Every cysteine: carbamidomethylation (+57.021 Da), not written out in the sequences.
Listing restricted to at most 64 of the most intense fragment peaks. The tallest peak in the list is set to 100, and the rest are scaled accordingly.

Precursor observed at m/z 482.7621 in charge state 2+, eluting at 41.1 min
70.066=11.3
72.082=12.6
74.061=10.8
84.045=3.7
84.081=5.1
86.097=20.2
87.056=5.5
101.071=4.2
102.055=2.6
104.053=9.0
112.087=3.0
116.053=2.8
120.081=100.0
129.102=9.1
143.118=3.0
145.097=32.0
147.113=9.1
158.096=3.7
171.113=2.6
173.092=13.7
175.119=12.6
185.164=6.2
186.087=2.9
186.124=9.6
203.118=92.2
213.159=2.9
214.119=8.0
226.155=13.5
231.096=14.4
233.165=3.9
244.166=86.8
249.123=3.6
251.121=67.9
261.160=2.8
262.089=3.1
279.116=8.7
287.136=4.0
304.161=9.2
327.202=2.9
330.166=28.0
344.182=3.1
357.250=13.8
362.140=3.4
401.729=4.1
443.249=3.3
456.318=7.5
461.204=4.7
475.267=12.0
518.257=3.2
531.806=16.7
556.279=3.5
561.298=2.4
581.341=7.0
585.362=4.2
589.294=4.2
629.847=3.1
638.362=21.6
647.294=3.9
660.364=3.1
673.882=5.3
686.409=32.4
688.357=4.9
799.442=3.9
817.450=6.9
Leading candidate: FMTEVLPK
Probability correct: 0.99
Mods: none | Calculated mass: 963.5099 Da | Share of listed intensity explained: 61% | Bonds covered: 7 of 7 | Source protein: Ribulose-phosphate 3-epimerase (rpe, Q0RF91) | Location: 148-155 | Organism: Frankia alni | Neutral mass: 963.510 Da | Order not fixed by the main ion series: none
Labelled peaks:
* 120.081 = Imm-F
* 244.166 = y2
* 251.121 = a2
* 686.409 = y6
* 330.166 = int TEV
* 86.097 = Imm-L/I
* 231.096 = int TE
* 357.250 = y3
* 226.155 = y2-H2O
* 72.082 = Imm-V
* 70.066 = Imm-P
* 74.061 = Imm-T
* 147.113 = y1
* 129.102 = y1-H2O
* 104.053 = Imm-M
* 279.116 = b2
* 456.318 = y4
* 817.450 = y7
* 185.164 = int VL-CO
* 84.081 = Imm-K-NH3
* 461.204 = int MTEV
* 585.362 = y5
* 799.442 = y7-H2O
* 84.045 = Imm-E-H2O
* 362.140 = int MTE
* 443.249 = int TEVL
* 213.159 = int VL
* 102.055 = Imm-E

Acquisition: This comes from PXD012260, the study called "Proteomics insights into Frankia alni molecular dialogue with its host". Organism of origin: Frankia alni ACN14a. The digestion used trypsin. For these measurements the instrument was Q Exactive.